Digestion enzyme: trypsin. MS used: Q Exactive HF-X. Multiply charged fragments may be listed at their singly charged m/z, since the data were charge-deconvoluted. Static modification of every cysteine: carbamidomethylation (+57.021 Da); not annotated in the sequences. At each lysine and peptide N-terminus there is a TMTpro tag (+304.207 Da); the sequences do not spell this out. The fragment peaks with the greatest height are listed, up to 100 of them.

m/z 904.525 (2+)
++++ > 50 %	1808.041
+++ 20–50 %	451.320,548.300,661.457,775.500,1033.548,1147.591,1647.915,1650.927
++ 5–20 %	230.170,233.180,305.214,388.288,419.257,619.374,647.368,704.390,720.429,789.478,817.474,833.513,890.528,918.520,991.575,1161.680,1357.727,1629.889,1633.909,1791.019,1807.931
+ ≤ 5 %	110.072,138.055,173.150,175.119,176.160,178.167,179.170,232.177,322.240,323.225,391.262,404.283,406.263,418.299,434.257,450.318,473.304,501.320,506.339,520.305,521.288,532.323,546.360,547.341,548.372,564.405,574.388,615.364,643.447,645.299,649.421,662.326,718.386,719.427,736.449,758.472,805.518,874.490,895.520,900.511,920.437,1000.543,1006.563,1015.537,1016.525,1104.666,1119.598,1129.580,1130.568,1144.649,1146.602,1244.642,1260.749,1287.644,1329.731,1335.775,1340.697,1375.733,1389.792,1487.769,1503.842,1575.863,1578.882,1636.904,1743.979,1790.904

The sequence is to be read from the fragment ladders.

At charge 2+, a precursor m/z of 904.525 gives a neutral mass of 1807.035 Da.

Here is the y series, read from the C-terminus and starting from water plus a proton (19.018):
y1 451.320: +432.302 = K(+304.21)
y2 564.405: +113.085 = L/I
y3 661.457: +97.052 = P
y4 775.500: +114.043 = N
y5 890.528: +115.028 = D
y6 991.575: +101.047 = T
y7 1104.666: +113.091 = L/I
y8 1161.680: +57.014 = G
y9 1260.749: +99.069 = V
y10 1389.792: +129.043 = E
From the last y ion up to MH+: 418.25 = N with the terminal +304.21

Series: b; read from: N-terminus; start: a proton (1.007):
b1 419.257: +418.250 = N with the terminal +304.21
b2 548.300: +129.043 = E
b3 647.368: +99.068 = V
b4 704.390: +57.022 = G
b5 817.474: +113.084 = L/I
b6 918.520: +101.046 = T
b7 1033.548: +115.028 = D
b8 1147.591: +114.043 = N
b9 1244.642: +97.051 = P
b10 1357.727: +113.085 = L/I
Last b ion to whole peptide (MH+, less water): 432.31 = K(+304.21)

Answer: the peptide is NEVGLTDNPLK, with calculated mass 1807.034 Da. The steps do not tell L from I, so the letters chosen there are not shown by the ladders.

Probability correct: 99%
Peaks accounted for: 451.320 [y1], 564.405 [y2], 661.457 [y3], 775.500 [y4], 890.528 [y5], 991.575 [y6], 1104.666 [y7], 1161.680 [y8], 1260.749 [y9], 1389.792 [y10], 419.257 [b1], 548.300 [b2], 647.368 [b3], 704.390 [b4], 817.474 [b5], 918.520 [b6], 1033.548 [b7], 1147.591 [b8], 1244.642 [b9], 1357.727 [b10], 643.447 [y3-H2O], 758.472 [y4-NH3], 1144.649 [y8-NH3], 900.511 [b6-H2O], 1015.537 [b7-H2O], 1016.525 [b7-NH3], 1129.580 [b8-H2O], 1130.568 [b8-NH3], 1340.697 [b10-NH3], 391.262 [a1], 520.305 [a2], 619.374 [a3], 789.478 [a5], 1119.598 [a8], 1329.731 [a10], 895.520 [precursor-H2O²⁺], 1808.041 [precursor], 305.214 [tag ion]